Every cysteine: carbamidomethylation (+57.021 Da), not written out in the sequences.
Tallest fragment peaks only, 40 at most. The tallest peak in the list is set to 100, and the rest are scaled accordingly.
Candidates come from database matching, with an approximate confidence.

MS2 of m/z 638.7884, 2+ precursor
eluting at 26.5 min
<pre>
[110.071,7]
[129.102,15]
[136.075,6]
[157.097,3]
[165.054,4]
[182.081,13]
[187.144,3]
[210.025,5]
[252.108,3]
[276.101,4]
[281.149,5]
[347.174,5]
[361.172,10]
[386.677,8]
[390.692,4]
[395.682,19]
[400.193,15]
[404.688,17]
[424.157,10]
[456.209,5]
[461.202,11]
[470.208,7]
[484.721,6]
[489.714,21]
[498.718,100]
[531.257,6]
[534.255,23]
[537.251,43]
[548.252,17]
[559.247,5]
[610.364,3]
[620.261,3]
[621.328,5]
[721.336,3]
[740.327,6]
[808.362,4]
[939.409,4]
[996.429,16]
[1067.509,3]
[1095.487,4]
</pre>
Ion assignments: y1 +Y at 182.081, y2 +V at 281.149, y7 at 740.327, b3 +RQD at 400.193, b4 +H at 537.251, b6 +PS at 721.336, b6^2 at 361.172, b7 +S at 808.362, b7^2 at 404.688, b8 +M at 939.409, b8^2 at 470.208, b9 +G at 996.429, b9^2 at 498.718, b10 +V at 1095.487, b10^2 at 548.252, b7-18^2 at 395.682, b8-18^2 at 461.202, b9-18^2 at 489.714, a10 at 1067.509, internal GV-28 at 129.102, internal GV at 157.097, internal SMG at 276.101, imm(H) at 110.071, imm(Y) at 136.075
Rank 1: RQDHPSSMGVY
Reliability: near certain, 99%
PTMs: none
Chemical formula: C53H81N17O18S
Monoisotopic mass: 1275.5666 Da
Error: -3.4 ppm
Share of listed intensity explained: 78%
Backbone bonds with an ion: 7 of 10
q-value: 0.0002
Taxon: Homo sapiens
Measured neutral mass: 1275.562 Da
Order not shown by the fragments: R1-D3, P5-S6

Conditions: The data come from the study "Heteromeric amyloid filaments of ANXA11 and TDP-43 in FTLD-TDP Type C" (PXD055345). Species of origin: Homo sapiens. Sample conditions: material: prefrontal cortex, sarkosyl-insoluble filament extract; clinical group: FTLD-TDP type C; extract: sarkosyl-insoluble, chymotrypsin digest; fraction: 2. The protease here was chymotrypsin. Which instrument and fragmentation? Q Exactive Plus and HCD.